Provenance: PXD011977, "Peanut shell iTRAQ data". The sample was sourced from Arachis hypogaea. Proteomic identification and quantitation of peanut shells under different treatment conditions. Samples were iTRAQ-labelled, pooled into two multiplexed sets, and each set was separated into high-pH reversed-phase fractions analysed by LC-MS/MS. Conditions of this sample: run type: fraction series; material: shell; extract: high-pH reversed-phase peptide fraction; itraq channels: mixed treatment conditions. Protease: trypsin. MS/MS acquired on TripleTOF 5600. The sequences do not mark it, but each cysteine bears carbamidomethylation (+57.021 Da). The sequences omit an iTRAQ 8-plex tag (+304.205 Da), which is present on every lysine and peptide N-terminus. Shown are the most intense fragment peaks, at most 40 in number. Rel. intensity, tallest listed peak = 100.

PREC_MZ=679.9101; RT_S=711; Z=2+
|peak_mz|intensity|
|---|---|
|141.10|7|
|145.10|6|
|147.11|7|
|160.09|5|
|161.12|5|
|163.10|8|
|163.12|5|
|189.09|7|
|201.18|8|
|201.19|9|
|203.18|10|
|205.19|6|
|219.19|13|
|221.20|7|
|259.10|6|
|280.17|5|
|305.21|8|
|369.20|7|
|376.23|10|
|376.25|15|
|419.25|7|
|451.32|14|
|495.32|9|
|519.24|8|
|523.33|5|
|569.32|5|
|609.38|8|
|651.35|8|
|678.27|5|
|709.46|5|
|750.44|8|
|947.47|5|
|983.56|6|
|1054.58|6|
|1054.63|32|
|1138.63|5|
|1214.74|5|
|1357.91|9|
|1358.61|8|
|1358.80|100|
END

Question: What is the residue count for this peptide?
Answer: The peptide has 7 residues.

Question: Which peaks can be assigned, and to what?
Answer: 451.32 (y1 +K) | 609.38 (y3 +GT) | 983.56 (y6 +FQV) | 376.25 (b1 +A) | 523.33 (b2 +F) | 750.44 (b4 +QV) | 495.32 (a2) | 305.21 (cleaved tag)

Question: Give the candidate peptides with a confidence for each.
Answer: AFQVGTK (85%) or none of these (15%)

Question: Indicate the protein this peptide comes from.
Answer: Germin-like protein (Ahy_B10g101644, A0A444X032), residues 263 to 269; the same sequence is also encoded elsewhere (other genes: 3).

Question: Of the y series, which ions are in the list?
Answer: y1, y3 and y6.

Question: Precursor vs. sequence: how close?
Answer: m/z calculated: 679.9162. Resulting error: -9.0 ppm.

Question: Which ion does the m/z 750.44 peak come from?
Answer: m/z 750.44, ion b4, the first 4 residues (AFQV), charge 1+.